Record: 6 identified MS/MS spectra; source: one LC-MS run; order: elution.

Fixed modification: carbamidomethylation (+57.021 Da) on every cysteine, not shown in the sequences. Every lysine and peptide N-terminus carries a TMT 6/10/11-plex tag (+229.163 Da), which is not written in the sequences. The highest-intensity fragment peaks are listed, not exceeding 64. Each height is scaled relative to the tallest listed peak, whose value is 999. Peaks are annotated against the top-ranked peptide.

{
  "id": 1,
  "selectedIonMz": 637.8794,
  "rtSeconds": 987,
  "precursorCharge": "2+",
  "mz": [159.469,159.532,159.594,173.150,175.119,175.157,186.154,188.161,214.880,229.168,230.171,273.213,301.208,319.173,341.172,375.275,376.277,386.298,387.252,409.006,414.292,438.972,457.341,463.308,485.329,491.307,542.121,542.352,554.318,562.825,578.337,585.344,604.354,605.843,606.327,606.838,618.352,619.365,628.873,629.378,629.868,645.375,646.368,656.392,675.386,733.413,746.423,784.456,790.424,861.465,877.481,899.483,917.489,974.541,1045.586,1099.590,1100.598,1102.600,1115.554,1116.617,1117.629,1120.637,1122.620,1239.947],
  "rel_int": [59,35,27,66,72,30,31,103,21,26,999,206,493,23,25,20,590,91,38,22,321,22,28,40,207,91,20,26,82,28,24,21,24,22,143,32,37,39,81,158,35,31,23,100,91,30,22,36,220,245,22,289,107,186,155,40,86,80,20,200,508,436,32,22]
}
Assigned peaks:
376.277 → y1 +K
491.307 → y2 +D
619.365 → y3 +Q
733.413 → y4 +N
790.424 → y5 +G
861.465 → y6 +A
974.541 → y7 +L
301.208 → b1 +A
414.292 → b2 +L
485.329 → b3 +A
542.352 → b4 +G
656.392 → b5 +N
784.456 → b6 +Q
899.483 → b7 +D
273.213 → a1
386.298 → a2
457.341 → a3
628.873 → precursor-H2O++
230.171 → tag ion
Assignment: ALAGNQDK (prob. 99%)
Mods: only the fixed ones
Molecular formula: C49[13C]8H97N13[15N]2O17
Cleavages seen: 7 of 7
Source protein: Alpha-2-macroglobulin (A2M, P01023)
Order taken from the database: none

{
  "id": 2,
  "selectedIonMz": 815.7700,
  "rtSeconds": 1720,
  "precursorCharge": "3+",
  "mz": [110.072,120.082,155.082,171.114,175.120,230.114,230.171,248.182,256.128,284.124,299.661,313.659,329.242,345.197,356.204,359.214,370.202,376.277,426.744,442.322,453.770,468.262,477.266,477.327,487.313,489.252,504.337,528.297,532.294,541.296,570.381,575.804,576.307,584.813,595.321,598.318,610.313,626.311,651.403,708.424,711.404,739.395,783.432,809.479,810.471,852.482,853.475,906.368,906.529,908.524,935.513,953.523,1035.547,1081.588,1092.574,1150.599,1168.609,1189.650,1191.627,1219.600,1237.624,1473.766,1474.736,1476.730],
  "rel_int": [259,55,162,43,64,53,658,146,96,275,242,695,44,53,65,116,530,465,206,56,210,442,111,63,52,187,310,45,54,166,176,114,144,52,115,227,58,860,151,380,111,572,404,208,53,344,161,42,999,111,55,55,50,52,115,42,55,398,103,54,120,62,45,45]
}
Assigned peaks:
376.277 → y1 +K
504.337 → y2 +Q
651.403 → y3 +F
708.424 → y4 +G
809.479 → y5 +T
906.529 → y6 +P
453.770 → y6++
1092.574 → y8 +GE
1189.650 → y9 +P
595.321 → y9++
345.197 → b1 +D
489.252 → b3 +SG
626.311 → b4 +H
313.659 → b4++
739.395 → b5 +L
370.202 → b5++
852.482 → b6 +L
426.744 → b6++
953.523 → b7 +T
477.266 → b7++
1081.588 → b8 +Q
541.296 → b8++
1168.609 → b9 +S
584.813 → b9++
487.313 → y2-NH3
1473.766 → y12-H2O
1474.736 → y12-NH3
935.513 → b7-H2O
468.262 → b7-H2O++
532.294 → b8-H2O++
1150.599 → b9-H2O
575.804 → b9-H2O++
576.307 → b9-NH3++
1237.624 → b10-H2O
598.318 → a4
711.404 → a5
155.082 → int. PG
230.114 → int. TQ
256.128 → int. PTG
284.124 → int. PGE
110.072 → immonium H
120.082 → immonium F
230.171 → tag ion
Assignment: DSGHLLTQSSPGEPTGFQK with an M+1 precursor (prob. 99%)
Mods: only the fixed ones
Molecular formula: C101[13C]8H172N26[15N]2O35
Cleavages seen: 16 of 18
Source protein: Nesprin-3 (SYNE3, Q6ZMZ3)
Order taken from the database: S2-G3, G12-E13

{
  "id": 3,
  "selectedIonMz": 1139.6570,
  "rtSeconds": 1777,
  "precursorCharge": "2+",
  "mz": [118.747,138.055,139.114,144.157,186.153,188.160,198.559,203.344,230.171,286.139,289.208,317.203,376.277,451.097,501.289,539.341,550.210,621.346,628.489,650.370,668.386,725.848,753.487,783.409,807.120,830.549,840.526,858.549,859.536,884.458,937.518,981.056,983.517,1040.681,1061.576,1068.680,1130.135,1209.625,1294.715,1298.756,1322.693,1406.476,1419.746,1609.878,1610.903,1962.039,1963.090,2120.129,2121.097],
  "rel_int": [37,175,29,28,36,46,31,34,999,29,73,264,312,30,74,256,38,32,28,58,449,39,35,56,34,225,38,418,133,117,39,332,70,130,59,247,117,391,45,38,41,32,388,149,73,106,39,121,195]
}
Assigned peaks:
376.277 → y1 +K
539.341 → y2 +Y
668.386 → y3 +E
783.409 → y4 +D
884.458 → y5 +T
983.517 → y6 +V
1209.625 → y8 +PE
1322.693 → y9 +L
1419.746 → y10 +P
981.056 → y13++ +PSK
317.203 → b1 +S
501.289 → b3 +PS
858.549 → b4 +K
1068.680 → b6 +PL
650.370 → y3-H2O
840.526 → b4-H2O
289.208 → a1
830.549 → a4
1130.135 → precursor-H2O++
230.171 → tag ion
Assignment: SPSKPLPEVTDEYK with an M+1 precursor (prob. 99%)
Mods: only the fixed ones
Molecular formula: C95[13C]12H172N19[15N]3O31
Cleavages seen: 11 of 13
Source protein: Lupus La protein (SSB, P05455)
Order taken from the database: P2-S3, P7-E8

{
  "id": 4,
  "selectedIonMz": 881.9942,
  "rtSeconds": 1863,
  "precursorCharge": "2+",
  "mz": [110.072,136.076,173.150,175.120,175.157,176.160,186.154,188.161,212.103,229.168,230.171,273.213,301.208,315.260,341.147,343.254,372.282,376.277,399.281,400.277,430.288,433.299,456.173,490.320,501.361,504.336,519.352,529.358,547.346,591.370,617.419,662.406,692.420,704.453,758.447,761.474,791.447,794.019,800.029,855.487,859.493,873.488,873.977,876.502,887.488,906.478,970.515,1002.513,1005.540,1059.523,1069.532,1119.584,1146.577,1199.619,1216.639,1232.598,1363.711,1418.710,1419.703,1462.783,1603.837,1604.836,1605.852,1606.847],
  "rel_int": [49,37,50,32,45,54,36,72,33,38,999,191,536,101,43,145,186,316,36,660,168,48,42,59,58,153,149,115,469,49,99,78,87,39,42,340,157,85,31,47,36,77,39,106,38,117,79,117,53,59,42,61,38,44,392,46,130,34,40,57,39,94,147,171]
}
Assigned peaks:
376.277 → y1 +K
504.336 → y2 +Q
617.419 → y3 +L
704.453 → y4 +S
761.474 → y5 +G
876.502 → y6 +D
1005.540 → y7 +E
1119.584 → y8 +N
1216.639 → y9 +P
1363.711 → y10 +F
1462.783 → y11 +V
301.208 → b1 +A
400.277 → b2 +V
547.346 → b3 +F
758.447 → b5 +PN
887.488 → b6 +E
1002.513 → b7 +D
1146.577 → b9 +GS
1199.619 → y9-NH3
273.213 → a1
372.282 → a2
519.352 → a3
859.493 → a6
873.488 → precursor-NH3++
212.103 → int. PN
341.147 → int. PNE
456.173 → int. PNED
230.171 → tag ion
Assignment: AVFPNEDGSLQK (prob. 99%)
Mods: only the fixed ones
Molecular formula: C73[13C]8H129N17[15N]2O24
Cleavages seen: 11 of 11
Source protein: Heme-binding protein 1 (HEBP1, Q9NRV9)
Order taken from the database: none

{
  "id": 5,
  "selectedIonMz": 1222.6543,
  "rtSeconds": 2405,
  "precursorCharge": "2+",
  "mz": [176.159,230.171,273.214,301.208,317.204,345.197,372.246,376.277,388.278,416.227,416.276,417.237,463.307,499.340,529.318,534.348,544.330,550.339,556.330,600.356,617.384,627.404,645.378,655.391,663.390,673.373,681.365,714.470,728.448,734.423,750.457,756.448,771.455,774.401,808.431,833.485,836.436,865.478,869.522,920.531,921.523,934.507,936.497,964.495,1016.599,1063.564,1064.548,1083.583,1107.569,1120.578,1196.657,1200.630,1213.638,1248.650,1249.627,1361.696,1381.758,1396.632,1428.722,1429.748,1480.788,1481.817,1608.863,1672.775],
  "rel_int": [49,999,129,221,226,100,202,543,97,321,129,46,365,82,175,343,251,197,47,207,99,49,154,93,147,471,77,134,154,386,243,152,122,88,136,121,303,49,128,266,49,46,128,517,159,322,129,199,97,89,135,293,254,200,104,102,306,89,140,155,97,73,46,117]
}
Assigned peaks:
376.277 → y1 +K
463.307 → y2 +S
534.348 → y3 +A
663.390 → y4 +E
734.423 → y5 +A
833.485 → y6 +V
920.531 → y7 +S
1083.583 → y8 +Y
1196.657 → y9 +L
1381.758 → y11 +GQ
1608.863 → y13 +QV
1064.548 → y17++
317.204 → b1 +S
416.276 → b2 +V
544.330 → b3 +Q
673.373 → b4 +E
836.436 → b5 +Y
964.495 → b6 +Q
1063.564 → b7 +V
1120.578 → b8 +G
1248.650 → b9 +Q
645.378 → y4-H2O
388.278 → a2
936.497 → a6
1213.638 → precursor-H2O++
230.171 → tag ion
Assignment: SVQEYQVGQLYSVAEASK (prob. 99%)
Mods: only the fixed ones
Molecular formula: C103[13C]8H176N24[15N]2O35
Cleavages seen: 17 of 17
Source protein: Phosphatidylinositol transfer protein beta isoform (PITPNB, P48739)
Order taken from the database: none

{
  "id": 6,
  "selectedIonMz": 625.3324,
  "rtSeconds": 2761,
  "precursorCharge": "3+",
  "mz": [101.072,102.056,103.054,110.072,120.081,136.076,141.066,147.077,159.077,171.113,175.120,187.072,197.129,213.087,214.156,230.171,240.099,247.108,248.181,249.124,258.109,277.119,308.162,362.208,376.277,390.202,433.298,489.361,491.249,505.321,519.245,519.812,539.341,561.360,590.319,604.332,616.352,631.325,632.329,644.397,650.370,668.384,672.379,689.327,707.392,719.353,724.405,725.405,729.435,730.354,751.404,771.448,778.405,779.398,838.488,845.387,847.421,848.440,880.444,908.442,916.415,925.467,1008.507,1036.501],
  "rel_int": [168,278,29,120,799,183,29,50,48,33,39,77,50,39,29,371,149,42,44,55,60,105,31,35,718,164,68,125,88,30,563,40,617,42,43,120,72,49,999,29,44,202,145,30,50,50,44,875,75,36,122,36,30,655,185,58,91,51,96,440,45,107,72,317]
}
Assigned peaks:
376.277 → y1 +K
539.341 → y2 +Y
668.384 → y3 +E
725.405 → y4 +G
838.488 → y5 +L
390.202 → b1 +C
519.245 → b2 +E
632.329 → b3 +L
779.398 → b4 +F
908.442 → b5 +E
1036.501 → b6 +Q
650.370 → y3-H2O
707.392 → y4-H2O
362.208 → a1
491.249 → a2
604.332 → a3
751.404 → a4
880.444 → a5
1008.507 → a6
159.077 → int. GE-CO
171.113 → int. LG
187.072 → int. GE
240.099 → int. EQ-H2O
249.124 → int. FE-CO
258.109 → int. EQ
277.119 → int. FE
101.072 → immonium Q
102.056 → immonium E
120.081 → immonium F
136.076 → immonium Y
230.171 → tag ion
Assignment: CELFEQLGEYK (prob. 99%)
Mods: only the fixed ones
Molecular formula: C79[13C]8H134N16[15N]2O25S
Cleavages seen: 10 of 10
Source protein: Albumin (ALB, P02768)
Order taken from the database: none

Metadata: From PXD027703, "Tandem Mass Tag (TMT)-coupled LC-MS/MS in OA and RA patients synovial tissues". Species sampled: Homo sapiens. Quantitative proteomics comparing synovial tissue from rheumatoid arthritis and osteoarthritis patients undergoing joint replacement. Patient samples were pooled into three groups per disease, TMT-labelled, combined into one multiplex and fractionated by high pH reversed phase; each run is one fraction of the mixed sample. The sample: run type: fraction series; material: synovial tissue; mixed groups: rheumatoid arthritis pools and osteoarthritis pools; extract: high pH reversed-phase peptide fraction. The protease used was trypsin. The fragmentation method was HCD, and the measurements were made on Q Exactive.